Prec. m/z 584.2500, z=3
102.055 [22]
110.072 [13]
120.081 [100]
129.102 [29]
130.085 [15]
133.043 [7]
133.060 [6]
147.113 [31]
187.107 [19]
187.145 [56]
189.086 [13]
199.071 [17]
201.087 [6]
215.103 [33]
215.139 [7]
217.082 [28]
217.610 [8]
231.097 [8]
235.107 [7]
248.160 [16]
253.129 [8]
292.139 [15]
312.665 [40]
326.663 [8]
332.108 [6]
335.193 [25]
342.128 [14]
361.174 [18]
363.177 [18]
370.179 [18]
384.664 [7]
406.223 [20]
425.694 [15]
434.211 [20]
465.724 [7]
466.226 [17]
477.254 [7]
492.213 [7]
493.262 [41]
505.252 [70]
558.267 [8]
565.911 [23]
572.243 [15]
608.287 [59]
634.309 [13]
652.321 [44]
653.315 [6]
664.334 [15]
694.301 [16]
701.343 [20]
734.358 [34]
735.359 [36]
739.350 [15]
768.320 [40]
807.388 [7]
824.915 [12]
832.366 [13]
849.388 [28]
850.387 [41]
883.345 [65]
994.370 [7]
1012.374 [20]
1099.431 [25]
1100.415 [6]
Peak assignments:
102.055 → Imm-E
110.072 → Imm-H
120.081 → Imm-F
129.102 → y1-H2O+
130.085 → y1-NH3+
133.043 → Imm-C(cam)
147.113 → y1+
189.086 → int(ST)
199.071 → int(SE-H2O)
217.082 → int(SE)
217.610 → b5++
235.107 → int(FS)
248.160 → y2+
253.129 → b6++
292.139 → b3+
326.663 → b7++
332.108 → int(SED)
335.193 → y3+
361.174 → b8-H2O++
363.177 → b4+
370.179 → b8++
384.664 → y7++
425.694 → b9-H2O++
434.211 → b5+
477.254 → a6+
492.213 → b10++
493.262 → y5+
505.252 → b6+
608.287 → y6+
634.309 → b7-H2O+
652.321 → b7+
739.350 → b8+
768.320 → y7+
850.387 → b9-H2O+
883.345 → y8+
994.370 → y9-H2O+
1099.431 → y10+
Best hit: PGHAAAFSEDC[+57.0215]DSASTK
Match confidence: confident
Molecular formula: C71H107N21O29S; Error: +1.0 ppm; Matched intensity: 65%; Protein match: Glycosyltransferase 8 domain-containing protein 1 (GLT8D1, Q68CQ7); Protein positions: 190-206; Species: Homo sapiens; Observed mass: 1749.728 Da

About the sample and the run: Source organism: Homo sapiens. Sample conditions: material: colorectal tissue, microdissected cells (FFPE); clinical group: adenoma. Proteolytic enzyme: trypsin. The technique used to fragment the peptides was HCD.